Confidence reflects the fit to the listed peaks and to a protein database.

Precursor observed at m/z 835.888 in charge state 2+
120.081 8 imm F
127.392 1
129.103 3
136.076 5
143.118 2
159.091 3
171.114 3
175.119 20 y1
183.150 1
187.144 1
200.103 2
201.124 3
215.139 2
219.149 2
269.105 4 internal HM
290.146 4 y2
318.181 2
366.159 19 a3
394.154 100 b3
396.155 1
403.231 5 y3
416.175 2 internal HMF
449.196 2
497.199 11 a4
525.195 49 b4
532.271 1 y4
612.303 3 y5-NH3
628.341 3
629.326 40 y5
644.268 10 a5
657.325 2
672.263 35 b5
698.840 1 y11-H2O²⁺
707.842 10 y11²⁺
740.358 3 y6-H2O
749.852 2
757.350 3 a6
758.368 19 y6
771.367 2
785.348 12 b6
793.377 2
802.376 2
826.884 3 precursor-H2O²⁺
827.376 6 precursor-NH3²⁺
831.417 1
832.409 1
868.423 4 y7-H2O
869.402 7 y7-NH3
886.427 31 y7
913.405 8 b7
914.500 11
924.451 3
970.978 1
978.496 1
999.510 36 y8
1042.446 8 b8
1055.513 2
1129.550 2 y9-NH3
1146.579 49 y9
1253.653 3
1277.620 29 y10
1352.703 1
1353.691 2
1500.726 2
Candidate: C(pyrocam)LHMFLQEPEIDR
Confidence: favoured, 75%

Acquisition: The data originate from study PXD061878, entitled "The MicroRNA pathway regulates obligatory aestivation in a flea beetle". The origin of the sample is Psylliodes chrysocephalus. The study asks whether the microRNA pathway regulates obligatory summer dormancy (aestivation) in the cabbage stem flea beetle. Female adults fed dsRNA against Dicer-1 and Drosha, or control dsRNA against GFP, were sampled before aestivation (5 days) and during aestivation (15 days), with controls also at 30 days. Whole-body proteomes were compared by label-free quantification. Conditions of this sample: material: whole body, adult females (pool of 4). Digestion: trypsin. Instrument: Q Exactive, HCD.